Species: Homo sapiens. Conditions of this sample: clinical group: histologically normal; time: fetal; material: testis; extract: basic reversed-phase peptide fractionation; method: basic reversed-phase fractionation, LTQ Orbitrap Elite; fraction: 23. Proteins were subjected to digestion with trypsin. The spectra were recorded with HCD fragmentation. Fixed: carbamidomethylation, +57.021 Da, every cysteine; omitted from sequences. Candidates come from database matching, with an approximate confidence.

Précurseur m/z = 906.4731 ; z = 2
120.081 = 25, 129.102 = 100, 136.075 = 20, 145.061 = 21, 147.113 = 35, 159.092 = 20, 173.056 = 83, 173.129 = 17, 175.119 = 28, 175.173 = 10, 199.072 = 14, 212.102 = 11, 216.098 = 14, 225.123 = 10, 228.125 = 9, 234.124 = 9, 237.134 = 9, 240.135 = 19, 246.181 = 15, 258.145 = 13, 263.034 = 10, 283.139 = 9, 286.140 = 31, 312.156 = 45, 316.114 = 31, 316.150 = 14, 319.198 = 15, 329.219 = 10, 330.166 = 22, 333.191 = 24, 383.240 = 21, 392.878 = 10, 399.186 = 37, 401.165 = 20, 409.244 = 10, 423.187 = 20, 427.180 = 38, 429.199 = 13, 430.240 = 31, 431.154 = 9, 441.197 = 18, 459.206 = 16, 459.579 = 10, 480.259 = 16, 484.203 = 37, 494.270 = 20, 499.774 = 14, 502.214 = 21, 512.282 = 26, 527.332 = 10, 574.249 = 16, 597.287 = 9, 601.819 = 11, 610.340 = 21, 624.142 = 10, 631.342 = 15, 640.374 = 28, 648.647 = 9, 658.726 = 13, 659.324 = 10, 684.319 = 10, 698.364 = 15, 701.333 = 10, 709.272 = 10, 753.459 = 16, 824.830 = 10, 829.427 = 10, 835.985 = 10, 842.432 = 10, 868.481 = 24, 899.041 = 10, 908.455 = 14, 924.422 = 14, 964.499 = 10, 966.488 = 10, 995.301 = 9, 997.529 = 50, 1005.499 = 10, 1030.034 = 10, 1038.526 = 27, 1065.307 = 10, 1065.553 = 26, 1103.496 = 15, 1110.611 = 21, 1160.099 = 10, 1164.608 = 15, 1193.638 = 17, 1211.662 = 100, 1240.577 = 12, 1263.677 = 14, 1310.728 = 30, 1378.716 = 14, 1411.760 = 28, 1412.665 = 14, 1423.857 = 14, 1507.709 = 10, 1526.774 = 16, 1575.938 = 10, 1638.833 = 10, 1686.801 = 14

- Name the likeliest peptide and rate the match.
  1. [Carbamyl]-ELDTVTLEDIKEHVK | 0.99

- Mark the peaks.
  {"y1-H2O": 129.102, "a1": 145.061, "y1": 147.113, "b1": 173.056, "y2": 246.181, "a2": 258.145, "b2": 286.140, "LDT-H2O internal": 312.156, "DTV internal": 316.150, "LDT internal": 330.166, "y3": 383.240, "b3": 401.165, "TLED internal": 459.206, "b4-H2O": 484.203, "y4-H2O": 494.270, "b4": 502.214, "y4": 512.282, "y5": 640.374, "b6-H2O": 684.319, "y6": 753.459, "y7": 868.481, "y8": 997.529, "y9": 1110.611, "y10-H2O": 1193.638, "y10": 1211.662, "y11": 1310.728, "b12-NH3": 1412.665}

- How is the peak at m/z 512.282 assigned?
  For m/z 512.282, the assignment is y4: the last 4 residues (EHVK), charge 1+.

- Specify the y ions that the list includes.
  y1, y2, y3, y4, y5, y6, y7, y8, y9, y10 and y11.

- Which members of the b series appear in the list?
  b1, b2, b3 and b4.